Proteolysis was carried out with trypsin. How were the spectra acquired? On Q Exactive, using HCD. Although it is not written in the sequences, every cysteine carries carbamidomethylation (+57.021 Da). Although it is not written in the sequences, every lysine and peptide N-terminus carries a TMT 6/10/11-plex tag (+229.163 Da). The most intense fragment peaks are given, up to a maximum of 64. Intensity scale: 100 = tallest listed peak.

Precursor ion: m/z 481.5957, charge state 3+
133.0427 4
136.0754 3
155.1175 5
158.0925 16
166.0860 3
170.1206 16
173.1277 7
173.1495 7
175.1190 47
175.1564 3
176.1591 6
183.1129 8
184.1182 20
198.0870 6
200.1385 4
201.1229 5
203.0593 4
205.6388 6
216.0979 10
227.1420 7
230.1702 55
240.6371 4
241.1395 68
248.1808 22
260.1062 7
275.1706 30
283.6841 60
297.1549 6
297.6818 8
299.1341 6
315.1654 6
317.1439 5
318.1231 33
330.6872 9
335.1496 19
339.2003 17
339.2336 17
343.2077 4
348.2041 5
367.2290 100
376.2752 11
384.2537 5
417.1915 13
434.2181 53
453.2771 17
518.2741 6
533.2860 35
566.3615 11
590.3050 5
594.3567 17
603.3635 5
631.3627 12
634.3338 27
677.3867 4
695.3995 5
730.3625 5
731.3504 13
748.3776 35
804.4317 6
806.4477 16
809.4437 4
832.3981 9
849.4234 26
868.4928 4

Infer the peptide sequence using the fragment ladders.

The precursor appears at m/z 481.5957 with charge 3+; its neutral mass is 1441.765 Da.

With water plus a proton (19.018) as the starting point, the y ladder from the C-terminus reads:
y1 175.1190: +156.1012 = R
y2 335.1496: +160.0306 = C(+57.02)
y3 434.2181: +99.0685 = V
y4 533.2860: +99.0679 = V
y5 634.3338: +101.0478 = T
y6 748.3776: +114.0438 = N
y7 849.4234: +101.0458 = T
From: last y ion; to: whole peptide (MH+); difference: 593.35 = a stretch that the mass alone does not identify

Start at 1.007 (a proton) and follow the b series from the N-terminus:
b1 367.2290: +366.2217 = H with the terminal +229.16
b3 594.3567: +227.1277 = a mass that would fit A + R, or L/I + N, or Q + V
b4 695.3995: +101.0428 = T
b5 809.4437: +114.0442 = N

The steps fix H{227.1277}TNTVVCR, where a mass stands for residues that they leave open.

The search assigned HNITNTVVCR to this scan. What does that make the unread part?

The gap of 227.1277 is NI, calculated 227.127.
Total: 1441.766 Da calculated, 1441.765 Da from the precursor.

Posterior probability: 99%
Ions assigned: 367.2290 is b1; 241.1395 is b2 2+; 230.1702 is whole tag; 434.2181 is y3; 175.1190 is y1; 533.2860 is y4; 748.3776 is y6; 318.1231 is y2-NH3; 634.3338 is y5; 849.4234 is y7; 184.1182 is b1 2+; 335.1496 is y2; 339.2003 is b4-H2O 2+; 453.2771 is a2; 594.3567 is b3; 339.2336 is a1; 158.0925 is y1-NH3; 417.1915 is y3-NH3; 731.3504 is y6-NH3; 566.3615 is a3; 216.0979 is internal TN; 832.3981 is y7-NH3; 297.6818 is b3 2+; 183.1129 is internal TV-H2O; 260.1062 is internal VC; 173.1277 is internal TV-CO; 299.1341 is internal TNT-H2O; 198.0870 is internal TN-H2O; 315.1654 is internal NTV; 297.1549 is internal NTV-H2O; 695.3995 is b4; 730.3625 is y6-H2O; 348.2041 is b4 2+; 201.1229 is internal TV; 317.1439 is internal TNT; 809.4437 is b5; 133.0427 is imm. C(cam); 677.3867 is b4-H2O